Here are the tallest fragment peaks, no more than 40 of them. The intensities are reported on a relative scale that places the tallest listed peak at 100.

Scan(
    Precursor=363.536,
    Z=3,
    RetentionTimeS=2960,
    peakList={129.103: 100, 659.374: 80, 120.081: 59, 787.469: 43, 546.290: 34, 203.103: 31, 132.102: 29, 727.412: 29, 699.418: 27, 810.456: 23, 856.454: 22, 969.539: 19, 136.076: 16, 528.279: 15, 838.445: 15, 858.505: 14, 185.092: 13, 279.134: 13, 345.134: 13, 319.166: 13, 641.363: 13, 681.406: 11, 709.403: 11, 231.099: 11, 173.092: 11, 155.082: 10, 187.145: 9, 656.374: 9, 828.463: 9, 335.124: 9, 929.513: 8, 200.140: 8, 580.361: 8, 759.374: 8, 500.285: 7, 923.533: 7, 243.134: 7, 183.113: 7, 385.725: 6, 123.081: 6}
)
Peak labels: 132.10 -> y1, 546.29 -> y4, 659.37 -> y5, 787.47 -> y6, 858.51 -> y7, 231.10 -> b2, 699.42 -> b6, 828.46 -> b7, 243.13 -> y2-H2O, 528.28 -> y4-H2O, 641.36 -> y5-H2O, 385.73 -> y6-NH3++, 969.54 -> y8-H2O, 681.41 -> b6-H2O, 810.46 -> b7-H2O, 203.10 -> a2, 200.14 -> int AK
Leading candidate: TEAKLREEL
Estimated probability: 99%
Theoretical neutral mass: 1087.5873 Da | Share of listed intensity explained: 48% | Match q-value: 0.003 | Protein: THAP domain-containing protein 11 (THAP11, Q96EK4) | Position in protein: 288-296 | Organism: Homo sapiens | Observed mass: 1087.586 Da | Order taken from the database: T1-E2

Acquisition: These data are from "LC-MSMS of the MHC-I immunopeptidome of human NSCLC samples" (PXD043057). Sample: Homo sapiens. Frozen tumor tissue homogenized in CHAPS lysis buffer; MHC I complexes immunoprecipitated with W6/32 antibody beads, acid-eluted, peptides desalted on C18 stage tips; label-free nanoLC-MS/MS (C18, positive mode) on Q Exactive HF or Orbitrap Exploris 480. Experimental condition: material: lung tumor tissue; clinical group: non-small cell lung carcinoma; extract: MHC class I immunoprecipitation (W6/32), eluted peptides. The experiment did not involve protease digestion of the sample.